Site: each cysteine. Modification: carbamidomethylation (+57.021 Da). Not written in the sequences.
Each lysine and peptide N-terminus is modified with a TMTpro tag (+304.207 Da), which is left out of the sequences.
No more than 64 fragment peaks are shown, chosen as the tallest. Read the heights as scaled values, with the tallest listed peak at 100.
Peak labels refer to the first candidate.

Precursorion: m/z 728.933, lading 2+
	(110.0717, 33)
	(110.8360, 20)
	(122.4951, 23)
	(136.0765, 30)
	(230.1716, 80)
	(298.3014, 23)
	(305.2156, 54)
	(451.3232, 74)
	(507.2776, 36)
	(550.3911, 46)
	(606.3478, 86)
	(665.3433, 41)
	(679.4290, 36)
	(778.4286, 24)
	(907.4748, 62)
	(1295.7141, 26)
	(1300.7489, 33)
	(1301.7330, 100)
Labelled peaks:
y1+: 451.3232
y2+: 550.3911
y3+: 679.4290
b2+: 507.2776
b4+: 665.3433
b5+: 778.4286
b6+: 907.4748
tag ion: 305.2156
Possible peptides:
* SDASLEVK (prob. 99%)
Modifications: only the fixed ones
Formula: C51[13C]14H111N11[15N]4O21
Share of listed intensity explained: 45%
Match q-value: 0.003
From protein: MAP7 domain-containing protein 2 (Map7d2, A2AG50)
Position in protein: 600-607
Organism: Mus musculus

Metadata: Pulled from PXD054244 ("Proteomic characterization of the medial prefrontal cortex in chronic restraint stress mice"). Sample origin: Mus musculus. Sample conditions: material: medial prefrontal cortex. Protease: trypsin. The measurements were made on Orbitrap Fusion Lumos.